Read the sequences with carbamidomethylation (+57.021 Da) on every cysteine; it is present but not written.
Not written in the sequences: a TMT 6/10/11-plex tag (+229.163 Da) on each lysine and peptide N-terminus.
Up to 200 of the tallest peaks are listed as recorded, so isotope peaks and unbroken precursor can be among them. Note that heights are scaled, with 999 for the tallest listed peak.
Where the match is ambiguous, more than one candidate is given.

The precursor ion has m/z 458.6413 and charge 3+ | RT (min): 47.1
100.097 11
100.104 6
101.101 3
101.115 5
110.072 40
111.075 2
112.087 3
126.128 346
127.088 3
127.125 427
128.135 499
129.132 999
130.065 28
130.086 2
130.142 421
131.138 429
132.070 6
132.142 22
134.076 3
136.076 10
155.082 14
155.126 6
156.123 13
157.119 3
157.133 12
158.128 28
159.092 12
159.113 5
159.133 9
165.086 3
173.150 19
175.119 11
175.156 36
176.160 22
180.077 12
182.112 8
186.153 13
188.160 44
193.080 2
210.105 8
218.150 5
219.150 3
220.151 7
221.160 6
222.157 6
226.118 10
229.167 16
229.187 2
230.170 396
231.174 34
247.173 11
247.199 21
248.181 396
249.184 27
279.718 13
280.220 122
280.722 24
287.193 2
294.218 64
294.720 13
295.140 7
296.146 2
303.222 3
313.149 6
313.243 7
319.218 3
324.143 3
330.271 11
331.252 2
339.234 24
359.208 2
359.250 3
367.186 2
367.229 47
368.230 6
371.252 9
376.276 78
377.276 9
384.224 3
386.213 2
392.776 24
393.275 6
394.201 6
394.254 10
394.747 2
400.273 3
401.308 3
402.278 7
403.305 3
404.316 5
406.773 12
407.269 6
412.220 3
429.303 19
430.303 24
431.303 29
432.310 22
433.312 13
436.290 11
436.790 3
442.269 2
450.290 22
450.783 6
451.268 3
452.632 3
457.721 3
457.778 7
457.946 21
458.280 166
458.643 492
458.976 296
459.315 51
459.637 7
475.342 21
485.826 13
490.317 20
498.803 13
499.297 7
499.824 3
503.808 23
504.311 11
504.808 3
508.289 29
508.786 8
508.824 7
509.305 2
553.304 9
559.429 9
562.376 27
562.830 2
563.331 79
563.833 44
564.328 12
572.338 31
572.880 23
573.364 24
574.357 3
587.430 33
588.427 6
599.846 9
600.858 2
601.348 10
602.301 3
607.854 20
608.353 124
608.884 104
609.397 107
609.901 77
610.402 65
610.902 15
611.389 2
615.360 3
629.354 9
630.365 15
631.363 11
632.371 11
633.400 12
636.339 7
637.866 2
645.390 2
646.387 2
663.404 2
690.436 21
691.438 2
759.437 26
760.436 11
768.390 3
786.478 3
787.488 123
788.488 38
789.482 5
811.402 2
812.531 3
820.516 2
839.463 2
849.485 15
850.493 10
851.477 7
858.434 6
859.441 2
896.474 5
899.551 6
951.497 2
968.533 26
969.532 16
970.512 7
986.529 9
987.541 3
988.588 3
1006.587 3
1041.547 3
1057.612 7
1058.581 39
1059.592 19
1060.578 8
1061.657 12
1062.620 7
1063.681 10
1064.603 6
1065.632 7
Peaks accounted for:
  376.276 y1
  475.342 y2
  562.376 y3
  690.436 y5
  787.488 y6
  587.430 b1
  294.218 b1++
  371.252 b3++
  406.773 b4++
  450.290 b5++
  499.824 b6++
  359.250 y1-NH3
  559.429 a1
  458.643 prec+++
  230.170 whole tag
  126.128 reporter ion
  127.125 reporter ion
  128.135 reporter ion
  129.132 reporter ion
  130.142 reporter ion
  131.138 reporter ion
  132.142 reporter ion M+1
  231.174 whole tag M+1
  294.720 b1++ M+1
  377.276 y1 M+1
  458.976 prec+++ M+1
  459.315 prec+++ M+2
  691.438 y5 M+1
  788.488 y6 M+1
ID: KPGASVK
Probability correct: 0.90
Mods: only the fixed ones; Precursor error: +0.7 ppm; Share of listed intensity explained: 63%; Backbone bonds with an ion: 6 of 6; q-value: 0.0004

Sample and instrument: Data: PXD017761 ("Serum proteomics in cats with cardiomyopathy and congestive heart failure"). Source species: Felis catus. Experimental condition: material: serum. Digestion of the proteins employed trypsin. These spectra were measured on Q Exactive.